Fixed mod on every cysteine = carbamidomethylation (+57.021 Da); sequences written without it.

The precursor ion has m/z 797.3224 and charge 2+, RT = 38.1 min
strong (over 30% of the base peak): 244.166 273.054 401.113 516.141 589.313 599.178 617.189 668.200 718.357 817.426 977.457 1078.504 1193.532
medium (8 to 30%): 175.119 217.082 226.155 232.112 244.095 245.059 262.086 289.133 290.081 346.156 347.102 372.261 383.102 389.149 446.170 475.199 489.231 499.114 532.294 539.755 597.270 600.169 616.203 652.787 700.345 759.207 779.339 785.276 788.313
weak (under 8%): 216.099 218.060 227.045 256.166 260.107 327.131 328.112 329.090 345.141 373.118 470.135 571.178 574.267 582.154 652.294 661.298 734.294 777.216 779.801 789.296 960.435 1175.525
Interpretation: CEQ[-17.0265]DTCVEGCKPK 75%
Peak annotations: internal DT at 217.082, internal GC at 218.060, y2-H2O at 226.155, internal CV-CO at 232.112, y2 at 244.166, internal CV at 260.107, a2 at 262.086, internal CK at 289.133, b2 at 290.081, internal Q[-17.0265]DT at 328.112, internal EGC-H2O at 329.090, internal GCK at 346.156, internal EGC at 347.102, y3 at 372.261, a3 at 373.118, b3-H2O at 383.102, internal CVE at 389.149, b3 at 401.113, internal CVEG at 446.170, internal EGCK at 475.199, y8 2+ at 489.231, b4-NH3 at 499.114, b4 at 516.141, y4 at 532.294, y9 2+ at 539.755, y5 at 589.313, y10 2+ at 597.270, b5-H2O at 599.178, b5 at 617.189, y11 2+ at 652.787, y6-H2O at 700.345, y6 at 718.357, b6-H2O at 759.207, b6 at 777.216, precursor-H2O 2+ at 788.313, y7 at 817.426, y8-NH3 at 960.435, y8 at 977.457, y9 at 1078.504, y10-H2O at 1175.525, y10 at 1193.532

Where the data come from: Organism of origin: Bombyx mori. Conditions of this sample: material: whole animal; time: pupa, day 3 post-pupation; stage: pupa. The sample was digested using trypsin. Instrument: Orbitrap Exploris 480 (fragmentation by HCD).